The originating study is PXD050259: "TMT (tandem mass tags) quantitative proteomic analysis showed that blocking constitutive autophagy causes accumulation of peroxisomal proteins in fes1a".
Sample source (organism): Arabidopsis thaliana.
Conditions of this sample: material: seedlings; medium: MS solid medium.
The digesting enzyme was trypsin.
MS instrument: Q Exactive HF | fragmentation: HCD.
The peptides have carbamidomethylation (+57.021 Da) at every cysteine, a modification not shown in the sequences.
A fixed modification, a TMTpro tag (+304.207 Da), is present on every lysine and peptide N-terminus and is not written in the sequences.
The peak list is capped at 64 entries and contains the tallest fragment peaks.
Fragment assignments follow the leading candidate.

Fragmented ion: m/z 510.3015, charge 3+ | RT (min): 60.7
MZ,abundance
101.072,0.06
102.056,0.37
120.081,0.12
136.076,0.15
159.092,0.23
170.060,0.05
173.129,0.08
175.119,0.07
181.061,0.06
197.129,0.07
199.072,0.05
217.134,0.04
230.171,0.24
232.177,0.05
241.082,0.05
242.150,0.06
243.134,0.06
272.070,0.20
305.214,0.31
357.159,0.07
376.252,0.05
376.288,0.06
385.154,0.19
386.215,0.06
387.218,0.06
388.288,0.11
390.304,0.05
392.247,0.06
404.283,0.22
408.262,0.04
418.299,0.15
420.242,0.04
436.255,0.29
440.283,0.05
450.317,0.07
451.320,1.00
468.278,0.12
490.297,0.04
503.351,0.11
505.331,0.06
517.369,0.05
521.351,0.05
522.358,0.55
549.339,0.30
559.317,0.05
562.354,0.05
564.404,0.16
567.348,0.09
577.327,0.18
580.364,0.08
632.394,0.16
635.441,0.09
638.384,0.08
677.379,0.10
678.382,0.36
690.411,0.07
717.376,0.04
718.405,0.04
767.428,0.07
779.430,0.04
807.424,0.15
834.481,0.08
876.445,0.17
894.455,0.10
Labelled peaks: 451.32 y1, 522.36 y2, 635.44 y3, 436.26 b1, 549.34 b2, 678.38 b3, 807.42 b4, 894.46 b5, 505.33 y2-NH3, 876.45 b5-H2O, 408.26 a1, 779.43 a4, 102.06 immonium E, 305.21 tag ion
Candidate: MLEESIAK (confidence 0.99)
Elemental formula: C55[13C]14H119N11[15N]4O20S
Order taken from the database: none